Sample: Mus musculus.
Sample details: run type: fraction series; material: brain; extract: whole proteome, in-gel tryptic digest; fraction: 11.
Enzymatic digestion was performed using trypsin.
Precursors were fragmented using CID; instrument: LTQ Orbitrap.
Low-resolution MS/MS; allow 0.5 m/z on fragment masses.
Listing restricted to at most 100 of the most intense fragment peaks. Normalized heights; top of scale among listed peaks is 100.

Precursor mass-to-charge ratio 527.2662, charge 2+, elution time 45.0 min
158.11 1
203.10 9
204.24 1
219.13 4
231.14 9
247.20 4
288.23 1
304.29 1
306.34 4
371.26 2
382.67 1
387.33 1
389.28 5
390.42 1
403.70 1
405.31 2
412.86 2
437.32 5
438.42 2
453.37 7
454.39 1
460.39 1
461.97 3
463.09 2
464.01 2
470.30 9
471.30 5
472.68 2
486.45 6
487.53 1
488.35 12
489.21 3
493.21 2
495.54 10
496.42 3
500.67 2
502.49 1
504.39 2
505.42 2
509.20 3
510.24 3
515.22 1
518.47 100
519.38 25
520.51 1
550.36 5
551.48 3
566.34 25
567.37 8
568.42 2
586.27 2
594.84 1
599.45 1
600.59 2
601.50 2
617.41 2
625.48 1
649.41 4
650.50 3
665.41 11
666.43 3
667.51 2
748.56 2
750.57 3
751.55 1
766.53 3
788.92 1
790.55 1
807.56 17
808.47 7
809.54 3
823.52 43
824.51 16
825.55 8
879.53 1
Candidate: MVGTVIM(ox)MR 60%; M(ox)VGTVIMMR 20%; MVGTVIMM(ox)R 15%
Neutral mass: 1052.518 Da
Ions assigned, taking the likeliest candidate:
- a2, 203.10
- b2, 231.14
- y2, 306.34
- b4, 389.28
- b4+i, 390.42
- y3, 453.37
- y3+i, 454.39
- y8(2+), 461.97
- b5-H2O, 470.30
- b5, 488.35
- b5+i, 489.21
- p-H2O(2+), 518.47
- y4, 566.34
- y4+i, 567.37
- y5, 665.41
- y5+i, 666.43
- y6, 766.53
- y7, 823.52
- y7+i, 824.51